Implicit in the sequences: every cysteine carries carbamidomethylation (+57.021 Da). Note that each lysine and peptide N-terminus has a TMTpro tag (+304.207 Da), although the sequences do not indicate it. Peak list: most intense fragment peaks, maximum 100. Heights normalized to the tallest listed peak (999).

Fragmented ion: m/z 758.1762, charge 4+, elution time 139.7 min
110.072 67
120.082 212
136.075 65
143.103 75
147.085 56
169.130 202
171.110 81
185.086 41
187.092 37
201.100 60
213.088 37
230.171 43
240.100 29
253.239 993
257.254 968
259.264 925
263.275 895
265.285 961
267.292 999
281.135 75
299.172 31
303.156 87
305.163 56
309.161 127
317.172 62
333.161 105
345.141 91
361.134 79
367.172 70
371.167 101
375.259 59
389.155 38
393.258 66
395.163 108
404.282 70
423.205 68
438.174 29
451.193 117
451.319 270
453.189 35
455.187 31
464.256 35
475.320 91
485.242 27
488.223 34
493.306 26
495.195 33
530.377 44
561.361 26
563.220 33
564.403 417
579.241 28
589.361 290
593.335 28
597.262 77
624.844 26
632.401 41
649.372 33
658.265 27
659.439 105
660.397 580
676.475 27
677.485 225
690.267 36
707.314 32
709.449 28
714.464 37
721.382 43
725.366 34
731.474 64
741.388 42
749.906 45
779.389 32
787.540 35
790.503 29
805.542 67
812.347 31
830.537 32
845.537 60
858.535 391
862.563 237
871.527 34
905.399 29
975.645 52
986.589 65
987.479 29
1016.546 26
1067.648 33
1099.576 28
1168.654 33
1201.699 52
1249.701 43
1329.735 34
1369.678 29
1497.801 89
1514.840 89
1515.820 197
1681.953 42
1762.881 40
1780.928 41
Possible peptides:
  VANAVVQNTEQGPNAEQLGQLLK, probability 0.99
Mods: only the fixed ones | Theoretical neutral mass: 3028.6802 Da | Precursor error: -1.5 ppm | Intensity explained: 27% | Bond coverage: 14 of 22 | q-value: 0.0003 | Observed mass: 3028.676 Da | Order taken from the database: N8-T9, E10-G12, P13-Q17
Labelled peaks: 299.172 [internal QLG], 345.141 [internal NTE], 404.282 [b1], 451.319 [y1], 475.320 [b2], 561.361 [a3], 564.403 [y2], 589.361 [b3], 632.401 [a4], 660.397 [b4], 677.485 [y3], 805.542 [y4], 830.537 [a6], 845.537 [y5-NH3], 858.535 [b6], 862.563 [y5], 975.645 [y6], 986.589 [b7], 1201.699 [b9], 1497.801 [b12-H2O], 1515.820 [b12], 1681.953 [y13-H2O], 1780.928 [b15-NH3]

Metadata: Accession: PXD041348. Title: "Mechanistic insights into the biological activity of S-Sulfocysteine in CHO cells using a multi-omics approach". organism=Cricetulus griseus. Experimental condition: run type: fraction series; strain: CHO-K1 GS; material: cells; extract: tryptic peptides, high pH reversed-phase fraction; fraction: fraction 3. The proteins were cleaved with trypsin. MS instrument: timsTOF Pro.